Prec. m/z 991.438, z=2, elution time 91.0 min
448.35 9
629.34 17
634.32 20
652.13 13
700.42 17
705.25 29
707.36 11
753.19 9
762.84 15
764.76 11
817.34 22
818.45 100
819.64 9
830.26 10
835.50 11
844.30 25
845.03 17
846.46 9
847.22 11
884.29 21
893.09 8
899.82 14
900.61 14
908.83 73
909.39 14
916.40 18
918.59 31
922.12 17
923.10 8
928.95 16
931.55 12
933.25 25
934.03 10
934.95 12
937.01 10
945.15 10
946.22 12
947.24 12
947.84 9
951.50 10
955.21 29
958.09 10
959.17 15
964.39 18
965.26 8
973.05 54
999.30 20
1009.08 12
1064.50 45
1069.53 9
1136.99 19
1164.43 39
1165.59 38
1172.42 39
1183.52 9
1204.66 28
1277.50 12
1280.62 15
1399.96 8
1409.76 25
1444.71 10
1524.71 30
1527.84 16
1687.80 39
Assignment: (tmt)-FAWAIDMTDEDYEF (high)
Modified residues: a TMT 6/10/11-plex tag on the N-terminus | Elemental formula: C89[13C]4H125N16[15N]O29S | Backbone bonds with an ion: 10 of 13 | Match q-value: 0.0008 | Order taken from the database: F1-A2, D6-M7, E13-F14
Peak labels: {"818.45": "b5+", "1064.50": "b7+", "1164.43": "y9+", "1687.80": "b12+", "918.59": "y7+", "1524.71": "b11+", "705.25": "b4+", "1409.76": "b10+", "817.34": "y6+", "634.32": "b3+", "1280.62": "b9+", "1277.50": "y10+", "819.64": "b5+ M+1", "448.35": "b2+"}

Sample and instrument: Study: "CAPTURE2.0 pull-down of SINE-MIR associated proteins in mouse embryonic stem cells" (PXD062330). The sample was obtained from Mus musculus. Conditions of this sample: strain: embryonic stem cells; material: cells; extract: CAPTURE2.0 biotin pull-down (biotinylated dCas9 with MIR-targeting sgRNAs). The protease here was trypsin. MS/MS on Orbitrap Eclipse, fragmentation by CID. Fragment m/z values are accurate only to about 0.5.